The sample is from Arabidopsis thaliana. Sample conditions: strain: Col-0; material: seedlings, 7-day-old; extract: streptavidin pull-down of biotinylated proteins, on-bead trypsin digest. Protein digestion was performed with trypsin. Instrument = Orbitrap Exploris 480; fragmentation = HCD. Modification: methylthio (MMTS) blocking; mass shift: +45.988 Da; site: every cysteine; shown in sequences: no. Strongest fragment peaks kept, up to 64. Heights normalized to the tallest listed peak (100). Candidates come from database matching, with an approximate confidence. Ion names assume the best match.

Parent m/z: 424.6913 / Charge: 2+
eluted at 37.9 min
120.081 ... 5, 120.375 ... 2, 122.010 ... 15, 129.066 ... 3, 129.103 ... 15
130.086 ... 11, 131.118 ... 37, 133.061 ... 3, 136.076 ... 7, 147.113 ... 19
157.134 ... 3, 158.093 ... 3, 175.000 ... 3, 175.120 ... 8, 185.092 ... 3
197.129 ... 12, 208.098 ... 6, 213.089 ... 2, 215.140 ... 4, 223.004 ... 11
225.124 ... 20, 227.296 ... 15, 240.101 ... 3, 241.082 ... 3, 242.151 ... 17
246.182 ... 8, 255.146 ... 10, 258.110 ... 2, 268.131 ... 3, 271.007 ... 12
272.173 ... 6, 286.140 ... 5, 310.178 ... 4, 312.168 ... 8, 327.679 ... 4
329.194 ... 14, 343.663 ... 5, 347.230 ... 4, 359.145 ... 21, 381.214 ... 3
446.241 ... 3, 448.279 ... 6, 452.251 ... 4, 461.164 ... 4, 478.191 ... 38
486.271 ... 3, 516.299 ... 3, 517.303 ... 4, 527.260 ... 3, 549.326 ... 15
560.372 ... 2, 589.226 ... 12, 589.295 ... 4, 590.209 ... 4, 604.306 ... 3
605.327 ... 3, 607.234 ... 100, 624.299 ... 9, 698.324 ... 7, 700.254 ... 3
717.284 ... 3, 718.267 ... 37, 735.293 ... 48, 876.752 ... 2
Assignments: 607.234 y5 | 735.293 y6 | 478.191 y4 | 718.267 y6-NH3 | 359.145 y6-H2O^2+ | 225.124 b2-NH3 | 242.151 b2 | 329.194 y3 | 589.226 y5-H2O | 255.146 y2-NH3 | 175.120 y1 | 312.168 y3-NH3 | 272.173 y2 | 590.209 y5-NH3 | 461.164 y4-NH3 | 158.093 y1-NH3 | 240.101 internal-QE-H2O | 717.284 y6-H2O | 258.110 internal-QE
Possible sequences:
  LQECGPR | secure
Modifications: only the fixed ones | Share of listed intensity explained: 54% | Bond coverage: 6 of 6 | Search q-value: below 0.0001 | Observed mass: 847.368 Da